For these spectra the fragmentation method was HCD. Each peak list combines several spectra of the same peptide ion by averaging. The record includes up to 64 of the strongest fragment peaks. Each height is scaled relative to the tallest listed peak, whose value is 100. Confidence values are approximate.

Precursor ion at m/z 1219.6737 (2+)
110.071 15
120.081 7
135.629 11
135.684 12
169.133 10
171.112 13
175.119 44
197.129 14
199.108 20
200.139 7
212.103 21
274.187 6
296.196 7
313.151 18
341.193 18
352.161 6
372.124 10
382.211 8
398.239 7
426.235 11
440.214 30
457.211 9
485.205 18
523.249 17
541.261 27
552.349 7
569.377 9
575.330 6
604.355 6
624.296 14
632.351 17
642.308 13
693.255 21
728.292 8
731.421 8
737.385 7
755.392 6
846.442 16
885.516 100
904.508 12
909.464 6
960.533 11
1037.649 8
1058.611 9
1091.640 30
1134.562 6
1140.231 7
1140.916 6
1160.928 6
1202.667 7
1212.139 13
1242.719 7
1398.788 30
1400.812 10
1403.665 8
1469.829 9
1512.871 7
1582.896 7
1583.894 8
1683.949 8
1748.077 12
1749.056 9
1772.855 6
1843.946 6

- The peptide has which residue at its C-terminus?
  That is lysine (K).

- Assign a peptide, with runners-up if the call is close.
  TPNLDTITALPVQGLHVDLVHGK
P(correct): 0.99

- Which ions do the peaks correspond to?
  341.193,y3
904.508,y8
1202.667,y11
1398.788,y13
1582.896,y15
1683.949,y16
199.108,b2
313.151,b3
426.235,b4
541.261,b5
642.308,b6
755.392,b7
523.249,b5-H2O
624.296,b6-H2O
737.385,b7-H2O
909.464,b9-H2O
171.112,a2
398.239,a4
352.161,internal HVD
382.211,internal PVQG
440.214,internal PNLD
632.351,internal PVQGLH
110.071,H immonium
1583.894,y15 M+1

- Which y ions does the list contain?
  y3, y8, y11, y13, y15 and y16.

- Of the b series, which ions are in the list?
  b2, b3, b4, b5, b6 and b7.

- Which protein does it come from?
  5-methyltetrahydropteroyltriglutamate--homocysteine methyltransferase (metE, P25665), residues 248 to 270.

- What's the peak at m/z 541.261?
  That's b5 at m/z 541.261, in other words the first 5 residues (TPNLD), charge 1+.